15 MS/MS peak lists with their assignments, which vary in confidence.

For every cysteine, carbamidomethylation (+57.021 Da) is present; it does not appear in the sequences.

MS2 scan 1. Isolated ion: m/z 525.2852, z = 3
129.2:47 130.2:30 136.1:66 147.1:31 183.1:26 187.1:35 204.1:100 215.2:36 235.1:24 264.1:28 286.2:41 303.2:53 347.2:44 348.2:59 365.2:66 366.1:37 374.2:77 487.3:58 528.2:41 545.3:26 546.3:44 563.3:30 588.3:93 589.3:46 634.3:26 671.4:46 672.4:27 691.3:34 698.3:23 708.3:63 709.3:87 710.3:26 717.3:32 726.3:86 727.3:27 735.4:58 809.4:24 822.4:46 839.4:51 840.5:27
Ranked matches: {"QVHPTYLM(+15.99)TLAVGK": "99%"}
Peak labels:
136.1  imm(Y)
147.1  y1
183.1  b3++
204.1  y2
303.2  y3
347.2  b3-H2O
365.2  b3
374.2  y4
487.3  y5
545.3  b5-H2O
563.3  b5
588.3  y6
589.3  y6 isotope
698.3  a6
708.3  b6-H2O
726.3  b6
727.3  b6 isotope
735.4  y7
839.4  b7
840.5  b7 isotope

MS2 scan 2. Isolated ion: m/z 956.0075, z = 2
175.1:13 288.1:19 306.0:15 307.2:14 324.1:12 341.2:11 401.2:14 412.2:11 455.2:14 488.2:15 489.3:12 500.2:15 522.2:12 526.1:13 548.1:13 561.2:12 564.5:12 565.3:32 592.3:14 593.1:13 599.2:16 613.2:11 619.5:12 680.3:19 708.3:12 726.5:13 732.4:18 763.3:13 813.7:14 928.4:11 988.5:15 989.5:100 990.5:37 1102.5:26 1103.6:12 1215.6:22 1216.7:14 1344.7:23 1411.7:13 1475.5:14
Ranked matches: {"DAAELFYLQQISMILR": "90%"}
Peak labels:
175.1  y1
288.1  y2
401.2  y3
500.2  b5
732.4  y6
988.5  y8
1411.7  y11

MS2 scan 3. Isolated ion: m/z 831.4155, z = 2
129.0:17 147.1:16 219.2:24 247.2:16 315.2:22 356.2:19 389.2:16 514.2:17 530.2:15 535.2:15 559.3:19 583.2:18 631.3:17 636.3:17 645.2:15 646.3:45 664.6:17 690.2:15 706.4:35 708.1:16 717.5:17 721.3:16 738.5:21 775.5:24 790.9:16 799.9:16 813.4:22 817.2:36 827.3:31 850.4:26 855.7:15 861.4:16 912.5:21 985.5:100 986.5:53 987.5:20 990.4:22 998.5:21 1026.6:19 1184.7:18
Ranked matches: {"M(+15.99)VGADM(+15.99)IVGVDINPAK": "90%"}
Peak labels:
129.0  y1-H2O
147.1  y1
219.2  a2
247.2  b2
315.2  y3
813.4  y8
912.5  y9

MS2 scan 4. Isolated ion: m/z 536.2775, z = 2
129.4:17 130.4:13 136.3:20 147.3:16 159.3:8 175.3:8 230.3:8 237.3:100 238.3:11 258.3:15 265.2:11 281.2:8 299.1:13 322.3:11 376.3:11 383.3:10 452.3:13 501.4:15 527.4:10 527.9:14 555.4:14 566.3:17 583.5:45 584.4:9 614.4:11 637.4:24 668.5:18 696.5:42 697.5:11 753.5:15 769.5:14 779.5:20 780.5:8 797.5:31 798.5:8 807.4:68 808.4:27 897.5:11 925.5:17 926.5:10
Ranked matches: {"TYGLANGFTK": "99%"}
Peak labels:
136.3  imm(Y)
230.3  y2-H2O
237.3  a2
265.2  b2
322.3  b3
452.3  y4
527.4  p-H2O++
566.3  y5
637.4  y6
807.4  y8
808.4  y8 isotope
897.5  a9
925.5  b9
926.5  b9 isotope

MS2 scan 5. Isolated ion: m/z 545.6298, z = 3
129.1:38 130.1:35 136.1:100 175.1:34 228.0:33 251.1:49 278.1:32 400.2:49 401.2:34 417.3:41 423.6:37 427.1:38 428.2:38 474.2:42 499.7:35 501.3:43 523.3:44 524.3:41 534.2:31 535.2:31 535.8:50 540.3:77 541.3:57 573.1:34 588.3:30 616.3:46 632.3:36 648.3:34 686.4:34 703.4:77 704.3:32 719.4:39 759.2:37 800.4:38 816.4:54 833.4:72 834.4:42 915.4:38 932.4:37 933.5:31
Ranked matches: {"KIVQAYVNSDQIEK": "90%"}
Peak labels:
129.1  y1-H2O
136.1  imm(Y)
417.3  y7++
540.3  b5
632.3  y5
648.3  y11++
703.4  b6
704.3  b6 isotope
719.4  y6
833.4  y7
834.4  y7 isotope
932.4  y8

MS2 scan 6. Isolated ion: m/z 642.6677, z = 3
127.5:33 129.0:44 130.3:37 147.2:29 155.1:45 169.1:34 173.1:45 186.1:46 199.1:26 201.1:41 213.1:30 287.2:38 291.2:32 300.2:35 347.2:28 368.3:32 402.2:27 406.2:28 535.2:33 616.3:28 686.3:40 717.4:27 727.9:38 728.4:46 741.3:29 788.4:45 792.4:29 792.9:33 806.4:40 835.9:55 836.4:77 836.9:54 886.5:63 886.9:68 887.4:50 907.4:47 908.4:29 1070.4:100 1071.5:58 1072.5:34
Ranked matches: {"GPTSEVRPSVQAGIEAAEK": "90%"}
Peak labels:
147.2  y1
155.1  b2
347.2  y3
717.4  y7
728.4  y14++
788.4  y8
792.4  y15++
836.4  y16++
886.9  y17++

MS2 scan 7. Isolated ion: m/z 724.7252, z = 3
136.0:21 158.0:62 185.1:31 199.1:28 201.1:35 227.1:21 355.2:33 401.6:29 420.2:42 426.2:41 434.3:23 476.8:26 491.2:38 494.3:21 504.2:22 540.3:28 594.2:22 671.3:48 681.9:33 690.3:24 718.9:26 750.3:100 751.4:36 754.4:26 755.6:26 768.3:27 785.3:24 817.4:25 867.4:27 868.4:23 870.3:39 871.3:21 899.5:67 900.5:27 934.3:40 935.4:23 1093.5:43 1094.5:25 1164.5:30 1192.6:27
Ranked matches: {"GRPDKEAIIVTELPYQTNK": "90%"}
Peak labels:
136.0  imm(Y)
426.2  b4
434.3  b8++
491.2  b9++
540.3  b10++
718.9  p-H2O+++
750.3  y6
751.4  y6 isotope
754.4  b7
867.4  b8
1093.5  y9
1094.5  y9 isotope
1192.6  y10

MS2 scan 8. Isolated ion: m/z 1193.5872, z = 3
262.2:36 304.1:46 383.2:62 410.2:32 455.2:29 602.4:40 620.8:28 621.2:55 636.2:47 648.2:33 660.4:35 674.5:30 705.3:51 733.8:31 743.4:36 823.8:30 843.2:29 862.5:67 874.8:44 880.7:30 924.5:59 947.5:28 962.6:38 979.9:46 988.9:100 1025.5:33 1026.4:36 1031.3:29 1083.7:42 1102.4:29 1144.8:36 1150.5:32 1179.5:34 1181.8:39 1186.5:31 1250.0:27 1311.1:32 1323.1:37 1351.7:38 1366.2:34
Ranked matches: {"FNATSDITGVTNPGLDPLADNGGPTQTHALQNVSR": "90%"}
Peak labels:
262.2  y2
636.2  b6
924.5  y8
988.9  y19++
1025.5  y9
1102.4  y21++
1144.8  y34+++
1179.5  y23++
1351.7  y12

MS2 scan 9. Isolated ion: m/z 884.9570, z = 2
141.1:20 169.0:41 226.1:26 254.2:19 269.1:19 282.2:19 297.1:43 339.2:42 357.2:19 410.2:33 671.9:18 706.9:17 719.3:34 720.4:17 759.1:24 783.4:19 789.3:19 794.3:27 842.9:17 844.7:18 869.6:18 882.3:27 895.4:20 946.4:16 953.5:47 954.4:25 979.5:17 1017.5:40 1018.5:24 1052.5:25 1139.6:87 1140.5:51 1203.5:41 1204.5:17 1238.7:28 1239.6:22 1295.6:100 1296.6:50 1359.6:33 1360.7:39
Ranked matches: {"GAPAIGVSVAYGM(+15.99)YLGAR": "90%"}
Peak labels:
226.1  b3
269.1  a4
297.1  b4
410.2  b5
783.4  y7
946.4  y8
1017.5  y9
1018.5  y9 isotope
1203.5  y11
1204.5  y11 isotope
1359.6  y13

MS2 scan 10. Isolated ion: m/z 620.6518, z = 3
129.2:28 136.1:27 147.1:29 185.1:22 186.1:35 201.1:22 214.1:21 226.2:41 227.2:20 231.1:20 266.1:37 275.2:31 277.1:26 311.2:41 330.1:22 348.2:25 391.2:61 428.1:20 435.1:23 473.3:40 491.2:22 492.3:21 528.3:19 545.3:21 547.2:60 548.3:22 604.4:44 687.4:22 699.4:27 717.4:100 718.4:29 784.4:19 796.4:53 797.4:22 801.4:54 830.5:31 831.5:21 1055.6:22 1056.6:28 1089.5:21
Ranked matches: {"EEIESAQAGDIVAIVGMK": "90%"}
Peak labels:
129.2  y1-H2O
147.1  y1
231.1  a2
330.1  b6++
473.3  y9++
547.2  y5
548.3  y5 isotope
699.4  y7-H2O
717.4  y7
718.4  y7 isotope
801.4  y16++
830.5  y8
831.5  y8 isotope
1055.6  y11-H2O
1056.6  y11-NH3

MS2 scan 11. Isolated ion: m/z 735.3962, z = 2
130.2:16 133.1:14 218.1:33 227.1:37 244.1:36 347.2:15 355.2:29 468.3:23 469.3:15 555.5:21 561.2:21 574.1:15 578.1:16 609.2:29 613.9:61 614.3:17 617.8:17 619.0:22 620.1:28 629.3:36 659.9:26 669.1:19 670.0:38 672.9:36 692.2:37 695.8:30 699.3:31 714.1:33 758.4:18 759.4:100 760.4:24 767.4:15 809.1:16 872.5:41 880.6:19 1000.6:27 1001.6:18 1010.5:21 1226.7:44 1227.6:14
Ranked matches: {"DQPEKLPTTIEAK": "99%"}
Peak labels:
130.2  y1-NH3
218.1  y2
227.1  b2-NH3
244.1  b2
347.2  y3
561.2  y5
613.9  y11++
669.1  y12-H2O++
759.4  y7
760.4  y7 isotope
872.5  y8
1000.6  y9
1001.6  y9 isotope
1010.5  b9
1226.7  y11
1227.6  y11 isotope

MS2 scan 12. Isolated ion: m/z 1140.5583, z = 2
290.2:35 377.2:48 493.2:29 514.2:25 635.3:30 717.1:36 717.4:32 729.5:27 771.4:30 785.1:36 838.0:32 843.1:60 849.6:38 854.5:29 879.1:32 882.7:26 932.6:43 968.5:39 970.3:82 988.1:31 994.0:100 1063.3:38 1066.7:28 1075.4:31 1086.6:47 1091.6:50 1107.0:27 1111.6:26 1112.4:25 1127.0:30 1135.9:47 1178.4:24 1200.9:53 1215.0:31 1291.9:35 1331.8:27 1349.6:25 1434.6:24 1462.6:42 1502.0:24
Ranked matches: {"KGTSVDETLPTTTQTDVETEK": "90%"}
Peak labels:
377.2  y3
717.1  b7
1111.6  b11-H2O
1331.8  b13
1349.6  y12
1462.6  y13

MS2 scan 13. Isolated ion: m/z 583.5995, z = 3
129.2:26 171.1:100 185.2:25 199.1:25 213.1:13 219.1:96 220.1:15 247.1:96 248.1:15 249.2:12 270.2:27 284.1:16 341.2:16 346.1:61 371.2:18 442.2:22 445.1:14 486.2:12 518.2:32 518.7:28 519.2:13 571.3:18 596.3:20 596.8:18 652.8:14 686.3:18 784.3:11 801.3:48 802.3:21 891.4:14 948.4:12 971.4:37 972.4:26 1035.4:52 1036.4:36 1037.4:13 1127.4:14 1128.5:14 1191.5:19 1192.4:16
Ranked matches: {"DMVVLGVSM(+15.99)DDEASHK": "99%"}
Peak labels:
219.1  a2
247.1  b2
284.1  y2
346.1  b3
371.2  y3
442.2  y4
445.1  b4
518.2  y9++
571.3  y5
596.3  y11++
652.8  y12++
686.3  y6
784.3  y7-NH3
801.3  y7
802.3  y7 isotope
948.4  y8
1035.4  y9
1036.4  y9 isotope
1191.5  y11
1192.4  y11 isotope

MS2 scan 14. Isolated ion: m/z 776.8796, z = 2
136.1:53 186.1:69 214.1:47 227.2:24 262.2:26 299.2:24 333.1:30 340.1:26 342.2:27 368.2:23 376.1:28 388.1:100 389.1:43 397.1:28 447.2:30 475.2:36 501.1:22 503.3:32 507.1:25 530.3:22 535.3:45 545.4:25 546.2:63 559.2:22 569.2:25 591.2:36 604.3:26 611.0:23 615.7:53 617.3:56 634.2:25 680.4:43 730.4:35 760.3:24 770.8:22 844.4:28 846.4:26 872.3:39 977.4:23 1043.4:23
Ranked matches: {"NVAGAVM(+15.99)DMLFPGSK": "70%", "NVAGAVMDM(+15.99)LFPGSK": "15%"}
These differ only in where the modification sits.
Peak labels (first sequence):
186.1  a2
214.1  b2
342.2  b4
388.1  y4
535.3  y5

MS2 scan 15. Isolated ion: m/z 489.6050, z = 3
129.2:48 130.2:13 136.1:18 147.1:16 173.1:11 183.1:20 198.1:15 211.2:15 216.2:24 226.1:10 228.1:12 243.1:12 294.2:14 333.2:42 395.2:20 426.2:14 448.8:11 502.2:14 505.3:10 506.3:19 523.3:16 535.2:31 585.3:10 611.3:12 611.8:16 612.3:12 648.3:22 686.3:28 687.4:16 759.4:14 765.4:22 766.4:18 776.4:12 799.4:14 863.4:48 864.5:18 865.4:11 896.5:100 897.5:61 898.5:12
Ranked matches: {"LNQSKPLYQTFK": "99%"}
Peak labels:
129.2  y1-H2O
136.1  imm(Y)
147.1  y1
198.1  y3++
228.1  b2
294.2  y2
395.2  y3
426.2  b4-NH3
448.8  y7++
505.3  y4-H2O
506.3  y4-NH3
523.3  y4
686.3  y5
687.4  y5 isotope
799.4  y6
896.5  y7
897.5  y7 isotope

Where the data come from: This one is from Trichodesmium erythraeum IMS101. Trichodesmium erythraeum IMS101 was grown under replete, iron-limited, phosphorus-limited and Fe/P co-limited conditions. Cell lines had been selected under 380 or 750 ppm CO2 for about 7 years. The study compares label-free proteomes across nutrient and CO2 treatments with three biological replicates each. Sample conditions: strain: IMS101. The protein sample was treated with trypsin for digestion. Mass spectrometer: Orbitrap Fusion. Fragment masses are of low resolution, good to about 0.5 m/z.